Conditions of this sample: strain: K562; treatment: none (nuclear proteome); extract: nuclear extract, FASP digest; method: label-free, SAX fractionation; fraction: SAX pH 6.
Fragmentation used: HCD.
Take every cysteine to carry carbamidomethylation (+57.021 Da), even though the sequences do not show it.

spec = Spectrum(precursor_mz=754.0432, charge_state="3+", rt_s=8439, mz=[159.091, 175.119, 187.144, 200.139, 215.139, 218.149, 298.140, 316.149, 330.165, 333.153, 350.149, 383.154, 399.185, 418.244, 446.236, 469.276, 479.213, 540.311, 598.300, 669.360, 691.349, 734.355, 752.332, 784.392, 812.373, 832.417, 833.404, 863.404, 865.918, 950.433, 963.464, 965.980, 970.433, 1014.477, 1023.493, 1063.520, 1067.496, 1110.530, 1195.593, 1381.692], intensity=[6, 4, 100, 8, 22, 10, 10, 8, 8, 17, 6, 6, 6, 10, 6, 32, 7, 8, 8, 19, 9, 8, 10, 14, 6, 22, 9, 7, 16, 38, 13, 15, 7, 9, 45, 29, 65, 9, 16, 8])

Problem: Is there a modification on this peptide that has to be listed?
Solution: No modifications to list.

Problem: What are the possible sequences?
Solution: TLDSLYWSVKPASSSFGSEAK
Conf.: secure, 99%

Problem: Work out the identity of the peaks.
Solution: 187.144 [a2]; 1067.496 [y11]; 1023.493 [y19(2+)]; 215.139 [b2]; 1195.593 [y12]; 865.918 [y16(2+)]; 965.980 [y18(2+)]; 784.392 [y15(2+)]; 298.140 [internal LDS-H2O]; 218.149 [y2]; 1014.477 [y19-H2O(2+)]; 691.349 [y14(2+)]; 598.300 [y12(2+)]; 200.139 [y2-H2O]; 1381.692 [y14]; 316.149 [internal LDS]; 330.165 [b3]; 479.213 [internal DSLY]; 159.091 [imm(W)]; 350.149 [internal YW]; 399.185 [b4-H2O]; 812.373 [y8]

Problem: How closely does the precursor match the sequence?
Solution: The error is +0.8 ppm relative to the theoretical m/z of 754.0426.

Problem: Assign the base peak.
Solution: You are looking at a2 at m/z 187.144, which corresponds to the first 2 residues (TL), charge 1+, minus CO.

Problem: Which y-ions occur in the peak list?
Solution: y2, y8, y11, y12, y14, y15, y16, y18 and y19.

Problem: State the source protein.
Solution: Ribosomal biogenesis protein LAS1L (LAS1L, Q9Y4W2), residues 531 to 551.